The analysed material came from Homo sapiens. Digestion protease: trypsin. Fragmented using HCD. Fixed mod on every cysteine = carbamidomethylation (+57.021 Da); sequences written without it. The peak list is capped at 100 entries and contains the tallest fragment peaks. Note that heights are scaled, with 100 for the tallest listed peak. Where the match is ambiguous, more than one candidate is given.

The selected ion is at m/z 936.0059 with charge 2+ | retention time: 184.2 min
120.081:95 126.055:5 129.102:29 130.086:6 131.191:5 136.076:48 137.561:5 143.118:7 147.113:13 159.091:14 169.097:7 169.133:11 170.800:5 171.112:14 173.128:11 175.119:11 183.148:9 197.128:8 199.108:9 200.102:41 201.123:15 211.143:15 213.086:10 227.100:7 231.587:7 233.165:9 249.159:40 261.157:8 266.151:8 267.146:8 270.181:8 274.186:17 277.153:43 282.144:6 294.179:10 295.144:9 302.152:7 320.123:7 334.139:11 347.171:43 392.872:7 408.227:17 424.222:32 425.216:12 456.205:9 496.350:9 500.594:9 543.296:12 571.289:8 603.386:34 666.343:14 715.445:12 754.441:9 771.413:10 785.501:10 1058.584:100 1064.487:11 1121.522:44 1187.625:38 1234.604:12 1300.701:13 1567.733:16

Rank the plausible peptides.
#1 YIFFLEPTEQPLVFK, 90%

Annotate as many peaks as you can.
m/z 147.11: y1
m/z 294.18: y2
m/z 603.39: y5
m/z 1058.58: y9
m/z 1187.63: y10
m/z 1300.70: y11
m/z 277.15: b2
m/z 424.22: b3
m/z 571.29: b4
m/z 129.10: y1-H2O
m/z 130.09: y1-NH3
m/z 249.16: a2
m/z 543.30: a4
m/z 171.11: internal PT-CO
m/z 183.15: internal PL-CO
m/z 199.11: internal PT
m/z 211.14: internal PL
m/z 227.10: internal EP
m/z 233.17: internal IF-CO
m/z 261.16: internal IF
m/z 267.15: internal FF-CO
m/z 295.14: internal FF
m/z 408.23: internal IFF
m/z 456.21: internal PTEQ
m/z 666.34: internal PTEQPL
m/z 120.08: Imm-F
m/z 136.08: Imm-Y

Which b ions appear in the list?
b2, b3 and b4.

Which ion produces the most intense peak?
Ion y9 is the peak at m/z 1058.584: the last 9 residues (PTEQPLVFK), charge 1+.

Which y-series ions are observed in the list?
y1, y2, y5, y9, y10 and y11.

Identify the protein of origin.
Pro-neuregulin-2, membrane-bound isoform (NRG2, O14511), residues 194 to 208.